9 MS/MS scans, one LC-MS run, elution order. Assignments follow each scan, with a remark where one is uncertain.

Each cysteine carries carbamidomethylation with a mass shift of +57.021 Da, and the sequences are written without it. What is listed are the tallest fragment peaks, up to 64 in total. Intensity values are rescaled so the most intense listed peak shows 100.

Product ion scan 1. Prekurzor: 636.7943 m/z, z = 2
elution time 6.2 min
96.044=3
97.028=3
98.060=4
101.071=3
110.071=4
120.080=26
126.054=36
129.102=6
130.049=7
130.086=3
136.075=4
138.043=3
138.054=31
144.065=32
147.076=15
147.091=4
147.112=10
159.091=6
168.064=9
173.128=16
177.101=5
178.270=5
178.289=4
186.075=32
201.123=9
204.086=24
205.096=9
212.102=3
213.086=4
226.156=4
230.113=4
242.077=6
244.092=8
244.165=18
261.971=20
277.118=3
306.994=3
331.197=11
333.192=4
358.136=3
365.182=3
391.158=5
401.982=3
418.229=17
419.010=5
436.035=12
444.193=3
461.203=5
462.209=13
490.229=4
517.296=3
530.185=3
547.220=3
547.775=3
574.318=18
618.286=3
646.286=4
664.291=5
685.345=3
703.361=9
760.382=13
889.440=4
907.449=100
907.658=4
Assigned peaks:
147.112 y1
244.165 y2
331.197 y3
418.229 y4
517.296 y5
574.318 y6
703.361 y7
760.382 y8
205.096 b2
391.158 b4
490.229 b5
664.291 b7
129.102 y1-H2O
130.086 y1-NH3
226.156 y2-H2O
685.345 y7-H2O
646.286 b7-H2O
177.101 a2
138.054 oxonium HexNAc fragment
144.065 oxonium HexNAc fragment
168.064 oxonium HexNAc-2H2O
186.075 oxonium HexNAc-H2O
204.086 oxonium HexNAc
907.449 Y0
244.092 int. GEG
120.080 immonium F
Ranked matches: {"FGEGVSSPK, carrying O-linked sugar of composition HexNAc1Hex1 (+365.132 Da) at an undetermined site": 0.90}

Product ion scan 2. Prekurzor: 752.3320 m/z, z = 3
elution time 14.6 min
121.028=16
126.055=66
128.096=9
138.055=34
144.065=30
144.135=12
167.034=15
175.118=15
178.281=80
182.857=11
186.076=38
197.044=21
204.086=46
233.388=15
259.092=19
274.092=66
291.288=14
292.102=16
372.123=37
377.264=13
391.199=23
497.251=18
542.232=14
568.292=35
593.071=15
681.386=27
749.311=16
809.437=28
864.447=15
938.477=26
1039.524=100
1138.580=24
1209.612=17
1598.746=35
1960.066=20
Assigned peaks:
175.118 y1
497.251 y5
568.292 y6
681.386 y7
809.437 y8
938.477 y9
1039.524 y10
1138.580 y11
1209.612 y12
259.092 b2
372.123 b3-H2O
542.232 b5-H2O
138.055 oxonium HexNAc fragment
144.065 oxonium HexNAc fragment
186.076 oxonium HexNAc-H2O
204.086 oxonium HexNAc
274.092 oxonium NeuAc-H2O
292.102 oxonium NeuAc
1598.746 Y0
Ranked matches: {"EEMAVT[Glycan:O-HexNAc1Hex1NeuAc1]EQLAAGGHR": 0.90}
Monoisotopic mass: 2253.9795 Da
Matched intensity: 63%
Species: Homo sapiens

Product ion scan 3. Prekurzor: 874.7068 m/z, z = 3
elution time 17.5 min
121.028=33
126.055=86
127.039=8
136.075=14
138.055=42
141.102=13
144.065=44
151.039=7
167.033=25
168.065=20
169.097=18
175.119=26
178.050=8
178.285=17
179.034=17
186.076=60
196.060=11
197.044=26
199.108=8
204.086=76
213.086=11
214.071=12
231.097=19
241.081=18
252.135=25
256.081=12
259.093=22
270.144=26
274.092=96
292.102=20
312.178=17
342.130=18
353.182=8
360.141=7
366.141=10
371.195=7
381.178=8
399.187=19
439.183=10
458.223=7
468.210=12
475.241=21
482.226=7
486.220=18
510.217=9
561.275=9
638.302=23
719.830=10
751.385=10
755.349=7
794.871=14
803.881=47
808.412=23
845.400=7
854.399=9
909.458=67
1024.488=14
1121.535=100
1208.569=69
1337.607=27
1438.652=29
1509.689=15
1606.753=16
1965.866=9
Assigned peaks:
175.119 y1
312.178 y2
475.241 y3
638.302 y4
751.385 y5
808.412 y6
909.458 y7
1024.488 y8
1121.535 y9
561.275 y9++
1208.569 y10
1337.607 y11
1438.652 y12
719.830 y12++
1509.689 y13
755.349 y13++
1606.753 y14
803.881 y14++
854.399 y15++
259.093 b2
360.141 b3
458.223 y3-NH3
794.871 y14-H2O++
845.400 y15-H2O++
241.081 b2-H2O
342.130 b3-H2O
439.183 b4-H2O
510.217 b5-H2O
231.097 a2
138.055 oxonium HexNAc fragment
144.065 oxonium HexNAc fragment
168.065 oxonium HexNAc-2H2O
186.076 oxonium HexNAc-H2O
204.086 oxonium HexNAc
274.092 oxonium NeuAc-H2O
292.102 oxonium NeuAc
366.141 oxonium HexHexNAc
1965.866 Y0
141.102 int. PA-CO
169.097 int. PA
199.108 int. TP
213.086 int. PD
252.135 int. TPA-H2O
270.144 int. TPA
371.195 int. TPAT
399.187 int. ETPA
486.220 int. PATES
136.075 immonium Y
Ranked matches: {"EETPATESPDTGLYYHR and O-linked sugar of composition HexNAc1Hex1NeuAc1 (+656.228 Da), position not fixed by the fragments": 0.90}

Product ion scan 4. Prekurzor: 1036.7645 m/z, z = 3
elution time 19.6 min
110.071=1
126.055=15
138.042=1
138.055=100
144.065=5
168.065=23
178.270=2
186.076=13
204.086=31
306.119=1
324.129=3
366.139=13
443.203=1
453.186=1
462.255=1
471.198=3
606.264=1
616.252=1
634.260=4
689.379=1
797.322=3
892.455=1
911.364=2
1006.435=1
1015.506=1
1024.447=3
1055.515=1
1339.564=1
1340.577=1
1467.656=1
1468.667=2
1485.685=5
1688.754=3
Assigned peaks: none made
Ranked matches: unassigned

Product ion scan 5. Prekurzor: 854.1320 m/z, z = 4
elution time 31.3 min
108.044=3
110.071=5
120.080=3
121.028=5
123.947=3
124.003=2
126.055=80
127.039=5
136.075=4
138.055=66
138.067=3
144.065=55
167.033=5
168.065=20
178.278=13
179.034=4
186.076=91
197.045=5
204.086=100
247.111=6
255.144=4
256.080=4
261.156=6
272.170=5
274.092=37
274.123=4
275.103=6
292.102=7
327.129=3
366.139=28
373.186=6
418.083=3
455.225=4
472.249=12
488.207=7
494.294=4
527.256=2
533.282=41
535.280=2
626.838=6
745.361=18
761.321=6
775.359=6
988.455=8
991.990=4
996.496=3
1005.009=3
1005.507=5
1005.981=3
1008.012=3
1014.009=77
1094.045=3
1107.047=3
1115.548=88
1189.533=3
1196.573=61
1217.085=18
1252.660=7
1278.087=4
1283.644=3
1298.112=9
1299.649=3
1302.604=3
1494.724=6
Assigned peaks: none made
Ranked matches: none found

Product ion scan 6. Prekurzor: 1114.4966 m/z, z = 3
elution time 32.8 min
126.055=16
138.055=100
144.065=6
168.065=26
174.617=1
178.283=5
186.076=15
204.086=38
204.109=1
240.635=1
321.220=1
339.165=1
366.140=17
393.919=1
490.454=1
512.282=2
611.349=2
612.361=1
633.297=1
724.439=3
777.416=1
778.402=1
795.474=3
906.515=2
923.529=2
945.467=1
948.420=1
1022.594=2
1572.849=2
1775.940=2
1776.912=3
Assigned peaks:
512.282 y4
611.349 y5
724.439 y6
795.474 y7
923.529 y8
1022.594 y9
906.515 y8-NH3
633.297 b6-NH3
945.467 b9-NH3
138.055 oxonium HexNAc fragment
144.065 oxonium HexNAc fragment
168.065 oxonium HexNAc-2H2O
186.076 oxonium HexNAc-H2O
204.086 oxonium HexNAc
366.140 oxonium HexHexNAc
1572.849 Y0
1775.940 Y1
Ranked matches: {"TNSTFVQALVEHVK, glycosylated (about 1769 Da of glycan, composition uncertain)": 0.90}

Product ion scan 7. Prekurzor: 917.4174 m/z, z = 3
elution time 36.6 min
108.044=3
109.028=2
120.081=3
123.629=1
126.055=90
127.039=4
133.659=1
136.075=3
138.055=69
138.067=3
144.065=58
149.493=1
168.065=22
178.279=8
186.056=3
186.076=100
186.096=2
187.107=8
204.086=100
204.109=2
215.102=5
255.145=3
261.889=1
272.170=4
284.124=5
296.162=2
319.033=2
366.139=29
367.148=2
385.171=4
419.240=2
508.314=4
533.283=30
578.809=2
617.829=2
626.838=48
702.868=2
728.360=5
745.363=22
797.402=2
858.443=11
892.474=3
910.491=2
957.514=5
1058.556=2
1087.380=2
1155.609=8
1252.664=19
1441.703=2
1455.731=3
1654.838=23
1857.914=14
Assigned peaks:
272.170 y2
419.240 y3
533.283 y4
745.363 y6
858.443 y7
957.514 y8
1058.556 y9
1155.609 y10
1252.664 y11
626.838 y11++
215.102 b2
797.402 b8
910.491 b9
255.145 y2-NH3
617.829 y11-H2O++
284.124 b3-H2O
385.171 b4-H2O
892.474 b9-H2O
187.107 a2
138.055 oxonium HexNAc fragment
144.065 oxonium HexNAc fragment
168.065 oxonium HexNAc-2H2O
186.076 oxonium HexNAc-H2O
204.086 oxonium HexNAc
366.139 oxonium HexHexNAc
1654.838 Y0
1857.914 Y1
296.162 int. TPP
508.314 int. PPTVL
120.081 immonium F
Ranked matches: {"DVSTPPTVLPDNFPR with O-linked sugar of composition HexNAc3Hex3 (+1095.397 Da) (unlocalised)": 0.90}

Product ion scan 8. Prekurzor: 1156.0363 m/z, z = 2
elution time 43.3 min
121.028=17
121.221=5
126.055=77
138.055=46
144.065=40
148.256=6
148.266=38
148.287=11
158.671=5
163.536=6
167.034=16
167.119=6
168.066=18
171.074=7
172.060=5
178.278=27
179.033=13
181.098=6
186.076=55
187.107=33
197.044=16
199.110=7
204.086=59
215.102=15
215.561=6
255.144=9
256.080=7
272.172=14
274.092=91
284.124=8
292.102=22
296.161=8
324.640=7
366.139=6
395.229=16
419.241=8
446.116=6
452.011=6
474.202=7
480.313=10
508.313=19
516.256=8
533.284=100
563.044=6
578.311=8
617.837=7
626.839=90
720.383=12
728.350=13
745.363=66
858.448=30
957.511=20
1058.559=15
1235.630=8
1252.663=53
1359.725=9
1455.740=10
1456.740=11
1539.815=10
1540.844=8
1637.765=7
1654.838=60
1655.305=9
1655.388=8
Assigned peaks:
272.172 y2
419.241 y3
533.284 y4
745.363 y6
858.448 y7
957.511 y8
1058.559 y9
578.311 y10++
1252.663 y11
626.839 y11++
1539.815 y14
215.102 b2
255.144 y2-NH3
516.256 y4-NH3
1235.630 y11-NH3
617.837 y11-H2O++
284.124 b3-H2O
187.107 a2
138.055 oxonium HexNAc fragment
144.065 oxonium HexNAc fragment
168.066 oxonium HexNAc-2H2O
186.076 oxonium HexNAc-H2O
204.086 oxonium HexNAc
274.092 oxonium NeuAc-H2O
292.102 oxonium NeuAc
366.139 oxonium HexHexNAc
1654.838 Y0
181.098 int. TP-H2O
199.110 int. TP
296.161 int. TPP
395.229 int. PPTV
474.202 int. PDNF
508.313 int. PPTVL
Ranked matches: {"DVSTPPTVLPDNFPR plus O-linked sugar of composition HexNAc1Hex1NeuAc1 (+656.228 Da), site not determined": 0.90}

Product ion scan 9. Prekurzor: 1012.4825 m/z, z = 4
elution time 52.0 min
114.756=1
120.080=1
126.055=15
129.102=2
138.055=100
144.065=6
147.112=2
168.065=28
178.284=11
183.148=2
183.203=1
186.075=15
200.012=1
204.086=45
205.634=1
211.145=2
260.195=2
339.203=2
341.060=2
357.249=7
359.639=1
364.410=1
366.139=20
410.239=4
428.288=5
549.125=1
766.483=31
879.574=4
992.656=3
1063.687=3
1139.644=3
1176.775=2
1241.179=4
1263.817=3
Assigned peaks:
147.112 y1
260.195 y2
357.249 y3
428.288 y4
766.483 y7
879.574 y8
992.656 y9
1063.687 y10
1176.775 y11
1263.817 y12
129.102 y1-H2O
138.055 oxonium HexNAc fragment
144.065 oxonium HexNAc fragment
168.065 oxonium HexNAc-2H2O
186.075 oxonium HexNAc-H2O
204.086 oxonium HexNAc
366.139 oxonium HexHexNAc
1139.644 Y0++
1241.179 Y1++
183.148 int. IP-CO
211.145 int. IP
339.203 int. PLQ
410.239 int. PLQA
Ranked matches: {"IYSNHSALESLALIPLQAPLK plus an N-glycan near 1769 Da; its composition is open": 0.90}

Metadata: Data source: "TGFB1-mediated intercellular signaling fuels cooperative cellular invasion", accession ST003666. The sample was taken from Homo sapiens. Conditioned media from leader and follower cultures; label-free LC-MS/MS proteomics on Orbitrap Fusion Lumos, searched against human UniProtKB/Swiss-Prot. Experimental condition: material: conditioned medium; strain: leader subpopulation. The protein sample was treated with trypsin for digestion. The measurements used Thermo Orbitrap Fusion Lumos Tribrid as the mass spectrometer and HCD for fragmentation.